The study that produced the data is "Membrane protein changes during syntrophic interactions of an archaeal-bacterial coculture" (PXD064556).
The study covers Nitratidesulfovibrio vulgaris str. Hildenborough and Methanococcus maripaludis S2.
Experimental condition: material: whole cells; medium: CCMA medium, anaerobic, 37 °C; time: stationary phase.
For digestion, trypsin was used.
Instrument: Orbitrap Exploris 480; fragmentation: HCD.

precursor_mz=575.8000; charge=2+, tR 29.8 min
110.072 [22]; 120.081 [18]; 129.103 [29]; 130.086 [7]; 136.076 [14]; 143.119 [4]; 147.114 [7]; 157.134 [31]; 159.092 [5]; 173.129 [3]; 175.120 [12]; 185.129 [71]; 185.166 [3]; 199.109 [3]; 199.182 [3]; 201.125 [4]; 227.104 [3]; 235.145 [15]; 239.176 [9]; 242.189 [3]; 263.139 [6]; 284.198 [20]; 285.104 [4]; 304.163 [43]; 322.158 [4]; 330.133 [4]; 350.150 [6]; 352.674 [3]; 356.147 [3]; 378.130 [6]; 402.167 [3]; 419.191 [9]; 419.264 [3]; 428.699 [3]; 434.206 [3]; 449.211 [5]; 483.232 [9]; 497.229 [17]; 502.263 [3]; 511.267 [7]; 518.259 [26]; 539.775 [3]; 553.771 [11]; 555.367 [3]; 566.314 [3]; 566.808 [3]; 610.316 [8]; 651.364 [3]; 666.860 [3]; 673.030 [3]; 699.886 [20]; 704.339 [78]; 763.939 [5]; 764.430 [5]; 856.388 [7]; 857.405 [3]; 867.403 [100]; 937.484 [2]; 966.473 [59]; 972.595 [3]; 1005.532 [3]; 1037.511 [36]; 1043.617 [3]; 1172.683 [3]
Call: IAVYWVDER
Confidence: 0.99
Elemental formula: C54H79N13O15; Share of listed intensity explained: 66%; Backbone bonds with an ion: 8 of 8; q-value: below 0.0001; Organism: Nitratidesulfovibrio vulgaris; Precursor neutral mass: 1149.585 Da; Residues whose order the peaks leave open: none
Matched peaks:
136.08  Imm-Y
157.13  a2
159.09  Imm-W
175.12  y1
185.13  b2
235.15  VY-CO internal
263.14  VY internal
284.20  b3
304.16  y2
322.16  YW-CO internal
350.15  YW internal
352.67  y5²⁺
402.17  y3-NH3
419.19  y3
434.21  y6²⁺
518.26  y4
704.34  y5
867.40  y6
966.47  y7
1037.51  y8